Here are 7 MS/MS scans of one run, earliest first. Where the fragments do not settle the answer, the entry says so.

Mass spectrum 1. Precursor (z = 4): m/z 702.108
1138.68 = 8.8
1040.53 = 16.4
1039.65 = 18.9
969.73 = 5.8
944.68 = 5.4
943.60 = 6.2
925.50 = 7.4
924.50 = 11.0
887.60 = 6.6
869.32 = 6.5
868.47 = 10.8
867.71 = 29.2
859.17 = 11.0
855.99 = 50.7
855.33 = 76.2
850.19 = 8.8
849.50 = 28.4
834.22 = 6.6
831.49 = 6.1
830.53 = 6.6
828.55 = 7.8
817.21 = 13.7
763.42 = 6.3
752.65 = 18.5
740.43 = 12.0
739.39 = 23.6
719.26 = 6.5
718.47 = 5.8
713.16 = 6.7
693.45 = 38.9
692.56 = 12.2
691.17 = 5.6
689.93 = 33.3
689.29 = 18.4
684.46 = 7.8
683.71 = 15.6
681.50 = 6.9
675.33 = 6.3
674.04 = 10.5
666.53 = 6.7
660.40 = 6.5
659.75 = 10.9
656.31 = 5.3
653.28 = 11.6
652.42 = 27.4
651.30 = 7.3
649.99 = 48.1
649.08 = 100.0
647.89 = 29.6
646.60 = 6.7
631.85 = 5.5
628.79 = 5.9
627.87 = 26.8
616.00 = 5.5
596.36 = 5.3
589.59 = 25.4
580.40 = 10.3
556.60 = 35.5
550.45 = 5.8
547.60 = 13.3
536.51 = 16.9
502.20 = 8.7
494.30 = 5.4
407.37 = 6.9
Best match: unidentified
Neutral mass: 2804.403 Da

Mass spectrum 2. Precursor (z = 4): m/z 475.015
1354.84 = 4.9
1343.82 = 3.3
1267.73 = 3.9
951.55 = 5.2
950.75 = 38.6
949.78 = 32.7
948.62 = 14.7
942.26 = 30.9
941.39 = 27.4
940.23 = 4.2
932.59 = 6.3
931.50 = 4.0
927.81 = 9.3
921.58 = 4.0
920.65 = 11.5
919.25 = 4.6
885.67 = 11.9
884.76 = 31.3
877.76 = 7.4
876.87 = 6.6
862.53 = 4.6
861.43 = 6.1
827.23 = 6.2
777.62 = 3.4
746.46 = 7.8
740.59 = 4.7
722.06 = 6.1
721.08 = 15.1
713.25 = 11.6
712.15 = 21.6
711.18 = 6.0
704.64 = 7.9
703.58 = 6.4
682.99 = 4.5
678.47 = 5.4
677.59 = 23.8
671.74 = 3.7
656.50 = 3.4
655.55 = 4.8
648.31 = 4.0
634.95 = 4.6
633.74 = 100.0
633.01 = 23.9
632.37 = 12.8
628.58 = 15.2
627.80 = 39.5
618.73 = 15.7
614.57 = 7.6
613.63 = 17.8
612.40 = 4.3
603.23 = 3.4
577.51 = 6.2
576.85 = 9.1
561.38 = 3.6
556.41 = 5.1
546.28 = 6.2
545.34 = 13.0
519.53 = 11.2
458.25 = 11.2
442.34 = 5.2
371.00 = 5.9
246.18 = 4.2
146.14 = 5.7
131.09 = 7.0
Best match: unknown
Neutral mass: 1896.031 Da

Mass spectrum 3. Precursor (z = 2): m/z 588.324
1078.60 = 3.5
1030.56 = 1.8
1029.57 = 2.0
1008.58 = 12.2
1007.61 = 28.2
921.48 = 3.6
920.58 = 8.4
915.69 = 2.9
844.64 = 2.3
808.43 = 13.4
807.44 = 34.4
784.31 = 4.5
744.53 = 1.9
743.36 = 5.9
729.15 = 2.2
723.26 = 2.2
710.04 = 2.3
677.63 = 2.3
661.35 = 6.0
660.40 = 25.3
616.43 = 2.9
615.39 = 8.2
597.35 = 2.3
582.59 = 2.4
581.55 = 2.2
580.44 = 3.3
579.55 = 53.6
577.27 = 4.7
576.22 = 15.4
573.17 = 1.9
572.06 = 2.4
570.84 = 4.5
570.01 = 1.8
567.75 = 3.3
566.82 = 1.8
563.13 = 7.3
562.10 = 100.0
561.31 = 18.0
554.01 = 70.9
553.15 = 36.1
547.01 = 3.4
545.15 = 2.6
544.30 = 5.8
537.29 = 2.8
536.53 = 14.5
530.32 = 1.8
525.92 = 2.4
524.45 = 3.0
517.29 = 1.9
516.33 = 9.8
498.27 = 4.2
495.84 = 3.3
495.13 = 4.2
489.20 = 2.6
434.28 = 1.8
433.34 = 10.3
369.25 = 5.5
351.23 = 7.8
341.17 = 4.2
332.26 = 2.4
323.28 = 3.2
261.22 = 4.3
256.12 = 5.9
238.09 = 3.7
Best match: no reliable match
Neutral mass: 1174.633 Da

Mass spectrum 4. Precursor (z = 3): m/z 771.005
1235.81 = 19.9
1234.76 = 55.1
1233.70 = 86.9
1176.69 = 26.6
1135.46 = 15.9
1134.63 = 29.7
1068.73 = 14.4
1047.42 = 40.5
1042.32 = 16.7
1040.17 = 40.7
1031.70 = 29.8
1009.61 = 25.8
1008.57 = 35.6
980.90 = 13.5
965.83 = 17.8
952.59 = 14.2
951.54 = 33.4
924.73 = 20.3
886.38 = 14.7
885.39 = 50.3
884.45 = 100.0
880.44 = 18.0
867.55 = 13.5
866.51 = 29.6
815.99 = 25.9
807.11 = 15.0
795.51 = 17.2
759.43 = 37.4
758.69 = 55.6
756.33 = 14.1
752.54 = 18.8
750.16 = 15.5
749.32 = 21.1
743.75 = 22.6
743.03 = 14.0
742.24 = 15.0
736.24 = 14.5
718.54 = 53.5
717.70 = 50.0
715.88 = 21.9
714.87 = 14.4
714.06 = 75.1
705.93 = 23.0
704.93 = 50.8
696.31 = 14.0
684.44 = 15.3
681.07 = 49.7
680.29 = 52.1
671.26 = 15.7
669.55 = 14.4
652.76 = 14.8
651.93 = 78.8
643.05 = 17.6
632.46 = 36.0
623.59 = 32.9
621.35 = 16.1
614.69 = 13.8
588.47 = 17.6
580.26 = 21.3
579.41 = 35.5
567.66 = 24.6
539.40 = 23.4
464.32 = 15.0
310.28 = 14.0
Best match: not identified
Neutral mass: 2309.993 Da

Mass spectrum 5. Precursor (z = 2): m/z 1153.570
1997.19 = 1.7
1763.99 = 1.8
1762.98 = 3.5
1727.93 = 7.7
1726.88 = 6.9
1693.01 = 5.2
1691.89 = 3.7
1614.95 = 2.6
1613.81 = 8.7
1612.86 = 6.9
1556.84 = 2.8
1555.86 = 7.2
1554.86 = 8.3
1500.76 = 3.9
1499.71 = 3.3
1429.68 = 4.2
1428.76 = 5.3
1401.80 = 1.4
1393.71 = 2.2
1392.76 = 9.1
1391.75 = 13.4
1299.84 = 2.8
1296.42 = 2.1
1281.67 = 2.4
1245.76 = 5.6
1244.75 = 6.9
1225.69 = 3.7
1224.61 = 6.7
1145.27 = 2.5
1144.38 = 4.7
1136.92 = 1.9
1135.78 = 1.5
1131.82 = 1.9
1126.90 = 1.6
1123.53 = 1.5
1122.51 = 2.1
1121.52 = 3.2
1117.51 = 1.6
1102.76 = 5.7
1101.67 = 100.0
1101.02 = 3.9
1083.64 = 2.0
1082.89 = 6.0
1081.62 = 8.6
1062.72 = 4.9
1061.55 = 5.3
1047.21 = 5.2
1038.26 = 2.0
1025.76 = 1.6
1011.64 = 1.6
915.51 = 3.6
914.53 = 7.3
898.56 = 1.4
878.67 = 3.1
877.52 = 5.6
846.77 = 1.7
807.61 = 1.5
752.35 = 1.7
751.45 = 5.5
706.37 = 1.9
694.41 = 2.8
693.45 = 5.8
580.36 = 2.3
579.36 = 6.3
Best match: unknown
Neutral mass: 2305.125 Da

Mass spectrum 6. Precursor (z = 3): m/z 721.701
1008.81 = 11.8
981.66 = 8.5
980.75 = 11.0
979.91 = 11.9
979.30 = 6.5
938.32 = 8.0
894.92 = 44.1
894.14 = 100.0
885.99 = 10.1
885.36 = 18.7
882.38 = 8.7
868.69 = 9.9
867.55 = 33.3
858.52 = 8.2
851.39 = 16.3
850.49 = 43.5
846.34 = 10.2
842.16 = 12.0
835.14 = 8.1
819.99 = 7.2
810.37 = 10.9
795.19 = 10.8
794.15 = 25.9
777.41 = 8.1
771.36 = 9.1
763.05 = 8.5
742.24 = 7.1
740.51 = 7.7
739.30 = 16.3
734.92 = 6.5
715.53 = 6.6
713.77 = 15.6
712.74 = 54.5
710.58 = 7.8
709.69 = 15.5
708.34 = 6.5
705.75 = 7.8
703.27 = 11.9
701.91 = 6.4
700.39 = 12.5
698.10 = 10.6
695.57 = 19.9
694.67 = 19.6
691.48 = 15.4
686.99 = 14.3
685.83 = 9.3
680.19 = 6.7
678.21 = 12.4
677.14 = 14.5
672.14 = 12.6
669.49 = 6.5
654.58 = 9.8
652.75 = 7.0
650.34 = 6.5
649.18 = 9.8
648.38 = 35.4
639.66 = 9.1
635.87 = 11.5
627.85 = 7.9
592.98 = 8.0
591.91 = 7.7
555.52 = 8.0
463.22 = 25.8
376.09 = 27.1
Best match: no peptide assigned
Neutral mass: 2162.081 Da

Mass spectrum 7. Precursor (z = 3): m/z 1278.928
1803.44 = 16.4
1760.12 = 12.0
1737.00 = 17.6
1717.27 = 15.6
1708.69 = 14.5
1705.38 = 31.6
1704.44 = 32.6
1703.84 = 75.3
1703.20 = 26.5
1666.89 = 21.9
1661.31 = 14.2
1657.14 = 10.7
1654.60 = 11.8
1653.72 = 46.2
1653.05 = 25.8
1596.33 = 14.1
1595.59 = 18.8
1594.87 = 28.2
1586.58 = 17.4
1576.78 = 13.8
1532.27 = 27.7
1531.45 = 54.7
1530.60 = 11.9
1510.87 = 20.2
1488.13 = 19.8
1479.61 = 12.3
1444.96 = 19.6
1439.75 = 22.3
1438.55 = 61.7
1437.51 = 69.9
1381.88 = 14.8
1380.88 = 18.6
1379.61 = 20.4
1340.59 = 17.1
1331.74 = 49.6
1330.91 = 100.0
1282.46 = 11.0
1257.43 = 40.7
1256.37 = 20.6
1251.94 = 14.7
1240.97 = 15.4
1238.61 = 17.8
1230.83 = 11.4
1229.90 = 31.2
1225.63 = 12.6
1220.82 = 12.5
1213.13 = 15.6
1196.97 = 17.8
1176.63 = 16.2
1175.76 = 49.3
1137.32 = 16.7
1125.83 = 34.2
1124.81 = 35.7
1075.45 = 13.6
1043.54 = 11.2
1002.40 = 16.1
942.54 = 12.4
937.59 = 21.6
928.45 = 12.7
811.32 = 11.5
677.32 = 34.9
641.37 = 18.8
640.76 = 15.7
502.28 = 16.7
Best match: no confident match
Neutral mass: 3833.762 Da

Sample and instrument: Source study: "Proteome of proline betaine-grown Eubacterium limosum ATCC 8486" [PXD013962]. Sample species: Eubacterium limosum. Sample details: strain: ATCC 8486; material: cells; medium: defined medium with 50 mM proline betaine; treatment: growth substrate proline betaine. Proteins were digested with trypsin. The experiment used Orbitrap Fusion as its mass spectrometer. Fragment m/z values are accurate only to about 0.5.